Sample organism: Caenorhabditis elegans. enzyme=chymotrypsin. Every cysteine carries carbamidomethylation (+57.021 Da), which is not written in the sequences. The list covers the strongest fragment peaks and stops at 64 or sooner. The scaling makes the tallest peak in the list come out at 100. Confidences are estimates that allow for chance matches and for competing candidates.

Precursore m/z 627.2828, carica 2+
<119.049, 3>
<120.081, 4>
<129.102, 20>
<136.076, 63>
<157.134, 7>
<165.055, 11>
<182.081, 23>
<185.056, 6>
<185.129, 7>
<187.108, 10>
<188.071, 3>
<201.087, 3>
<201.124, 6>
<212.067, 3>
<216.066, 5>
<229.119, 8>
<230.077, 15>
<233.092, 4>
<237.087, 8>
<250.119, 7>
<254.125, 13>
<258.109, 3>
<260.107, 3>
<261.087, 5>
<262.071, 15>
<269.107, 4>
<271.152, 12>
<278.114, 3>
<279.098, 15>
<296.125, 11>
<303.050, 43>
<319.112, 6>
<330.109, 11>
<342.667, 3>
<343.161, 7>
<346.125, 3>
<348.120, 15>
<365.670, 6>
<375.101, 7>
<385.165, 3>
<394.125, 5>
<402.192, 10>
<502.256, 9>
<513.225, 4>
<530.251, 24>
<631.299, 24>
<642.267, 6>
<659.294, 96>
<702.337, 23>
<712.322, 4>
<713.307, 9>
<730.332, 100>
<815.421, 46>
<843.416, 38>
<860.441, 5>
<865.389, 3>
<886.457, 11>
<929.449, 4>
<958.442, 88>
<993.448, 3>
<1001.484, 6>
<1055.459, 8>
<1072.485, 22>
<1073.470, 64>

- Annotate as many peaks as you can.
  y1 +Y: 182.081
y2 +N: 296.125
b2 +NR: 271.152
b3 +M: 402.192
b4 +Q: 530.251
b5 +E: 659.294
b6 +A: 730.332
b6^2: 365.670
b7 +L: 843.416
b8 +D: 958.442
b9 +N: 1072.485
y2-H2O: 278.114
y2-NH3: 279.098
y3-NH3: 394.125
b2-NH3: 254.125
b3-NH3: 385.165
b4-NH3: 513.225
b5-NH3: 642.267
b6-H2O: 712.322
b6-NH3: 713.307
b9-NH3: 1055.459
a4: 502.256
a5: 631.299
a6: 702.337
a7: 815.421
internal AL-CO: 157.134
internal AL: 185.129
internal EA: 201.087
internal LD-CO: 201.124
internal LD: 229.119
internal DN: 230.077
internal QE: 258.109
internal MQ: 260.107
internal LDN: 343.161
imm(Y): 136.076

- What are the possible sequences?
  NRMQEALDNY [99%]

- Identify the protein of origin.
  Propionyl-CoA carboxylase alpha chain, mitochondrial (pcca-1, Q19842), residues 450 to 459.

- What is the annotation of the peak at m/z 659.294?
  The ion b5 accounts for m/z 659.294: the first 5 residues (NRMQE), charge 1+.